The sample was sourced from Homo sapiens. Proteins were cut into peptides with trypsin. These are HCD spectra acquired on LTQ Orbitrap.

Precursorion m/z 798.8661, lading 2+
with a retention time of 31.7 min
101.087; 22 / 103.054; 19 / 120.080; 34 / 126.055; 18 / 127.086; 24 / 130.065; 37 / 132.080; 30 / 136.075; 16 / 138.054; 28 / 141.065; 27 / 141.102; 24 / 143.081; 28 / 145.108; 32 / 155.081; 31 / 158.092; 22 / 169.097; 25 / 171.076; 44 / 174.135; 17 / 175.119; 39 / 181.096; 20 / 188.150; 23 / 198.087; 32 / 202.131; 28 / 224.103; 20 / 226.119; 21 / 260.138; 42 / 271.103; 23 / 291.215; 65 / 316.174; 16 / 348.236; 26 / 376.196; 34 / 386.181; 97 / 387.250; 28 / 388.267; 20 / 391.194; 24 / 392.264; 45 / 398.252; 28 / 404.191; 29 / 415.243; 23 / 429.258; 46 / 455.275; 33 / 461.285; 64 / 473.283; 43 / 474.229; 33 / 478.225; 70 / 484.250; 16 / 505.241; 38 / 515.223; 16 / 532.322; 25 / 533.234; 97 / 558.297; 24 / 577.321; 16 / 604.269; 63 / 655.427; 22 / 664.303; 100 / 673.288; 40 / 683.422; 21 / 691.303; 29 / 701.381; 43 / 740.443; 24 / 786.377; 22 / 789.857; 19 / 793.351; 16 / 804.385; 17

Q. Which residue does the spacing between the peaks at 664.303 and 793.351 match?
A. A residue mass of 129.043, that of glutamate (E), matches the observed gap of 129.048.

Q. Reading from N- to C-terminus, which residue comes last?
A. Residue: arginine (R).

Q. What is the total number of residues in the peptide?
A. It has 13 residues.

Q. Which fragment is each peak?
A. 175.119 is y1 +R, 391.194 is y3 +SE, 478.225 is y4 +S, 664.303 is y5 +W, 793.351 is y6 +E, 260.138 is b1 +(itraq4)-D, 404.191 is b3 +GS, 533.234 is b4 +E, 604.269 is b5 +A, 691.303 is b6 +S, 804.385 is b7 +L, 158.092 is y1-NH3, 386.181 is b3-H2O, 515.223 is b4-H2O, 673.288 is b6-H2O, 786.377 is b7-H2O, 376.196 is a3, 505.241 is a4, 789.857 is parent-H2O++, 145.108 is cleaved tag

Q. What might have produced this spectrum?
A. {"(itraq4)-DGSEASLEWSSER": "99%"}